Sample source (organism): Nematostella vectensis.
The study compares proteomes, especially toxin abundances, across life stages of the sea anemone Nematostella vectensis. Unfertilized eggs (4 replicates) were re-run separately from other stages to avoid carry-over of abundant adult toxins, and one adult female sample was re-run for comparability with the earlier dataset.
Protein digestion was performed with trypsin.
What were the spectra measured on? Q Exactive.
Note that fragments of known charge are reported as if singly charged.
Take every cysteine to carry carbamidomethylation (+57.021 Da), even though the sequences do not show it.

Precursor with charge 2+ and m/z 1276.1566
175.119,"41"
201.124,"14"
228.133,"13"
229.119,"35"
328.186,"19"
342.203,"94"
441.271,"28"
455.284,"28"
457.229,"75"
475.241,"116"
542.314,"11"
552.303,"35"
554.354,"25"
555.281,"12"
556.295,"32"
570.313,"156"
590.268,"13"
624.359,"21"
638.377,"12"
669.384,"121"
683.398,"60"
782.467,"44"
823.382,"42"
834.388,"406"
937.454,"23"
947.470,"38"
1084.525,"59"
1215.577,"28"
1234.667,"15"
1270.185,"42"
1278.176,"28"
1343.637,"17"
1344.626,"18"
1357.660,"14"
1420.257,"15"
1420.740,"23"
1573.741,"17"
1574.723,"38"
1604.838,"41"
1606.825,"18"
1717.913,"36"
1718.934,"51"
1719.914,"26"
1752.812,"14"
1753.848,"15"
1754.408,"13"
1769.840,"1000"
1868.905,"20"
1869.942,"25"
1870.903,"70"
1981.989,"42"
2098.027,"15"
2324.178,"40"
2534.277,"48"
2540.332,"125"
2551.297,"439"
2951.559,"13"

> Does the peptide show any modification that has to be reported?
No.

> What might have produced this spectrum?
IDLLDLVPVTEQMHIPFDYHR (prob. 0.99)

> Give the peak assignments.
y14 = 1769.840, p = 2551.297, y6 = 834.388, b5 = 570.313, y3 = 475.241, b3 = 342.203, y3-H2O = 457.229, b6 = 683.398, y8 = 1084.525, b7 = 782.467, y16 = 1981.989, y1 = 175.119, b14 = 1604.838, y7 = 947.470, b15 = 1717.913, b2 = 229.119, b5-H2O = 552.303, LDLV internal = 441.271, y9 = 1215.577, b4 = 455.284, y15 = 1868.905, DLV internal = 328.186, y12 = 1573.741, y10 = 1343.637, y14-NH3 = 1752.812, a2 = 201.124, y4 = 590.268, PVTEQ internal = 555.281